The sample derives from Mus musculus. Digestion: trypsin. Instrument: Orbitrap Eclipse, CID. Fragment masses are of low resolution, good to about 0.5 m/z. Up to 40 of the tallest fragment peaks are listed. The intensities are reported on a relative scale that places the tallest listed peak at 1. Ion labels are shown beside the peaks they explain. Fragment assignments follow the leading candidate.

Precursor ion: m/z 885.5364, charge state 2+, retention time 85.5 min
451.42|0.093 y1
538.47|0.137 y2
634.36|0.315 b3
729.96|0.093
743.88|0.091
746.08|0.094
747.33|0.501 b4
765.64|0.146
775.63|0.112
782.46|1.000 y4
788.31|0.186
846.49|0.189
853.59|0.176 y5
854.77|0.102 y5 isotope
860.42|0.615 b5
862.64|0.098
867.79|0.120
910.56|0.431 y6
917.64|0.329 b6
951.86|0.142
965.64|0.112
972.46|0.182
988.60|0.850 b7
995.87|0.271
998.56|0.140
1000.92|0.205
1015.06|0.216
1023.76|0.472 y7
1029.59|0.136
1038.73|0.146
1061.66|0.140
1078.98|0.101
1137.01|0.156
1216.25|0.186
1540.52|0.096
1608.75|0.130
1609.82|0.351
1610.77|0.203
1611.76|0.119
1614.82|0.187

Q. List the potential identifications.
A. [TMTpro]-SLEIIGAPFSK[TMTpro]
Estimated probability: 99%

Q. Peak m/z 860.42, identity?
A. Assignment for m/z 860.42: b5, i.e. the first 5 residues (SLEII), charge 1+.

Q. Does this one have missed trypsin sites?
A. Count: 0.

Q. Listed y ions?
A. y1, y2, y4, y5, y6 and y7.

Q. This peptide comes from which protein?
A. Arginase-1 (Arg1, Q61176), residues 7 to 17 (shared; other genes: 1).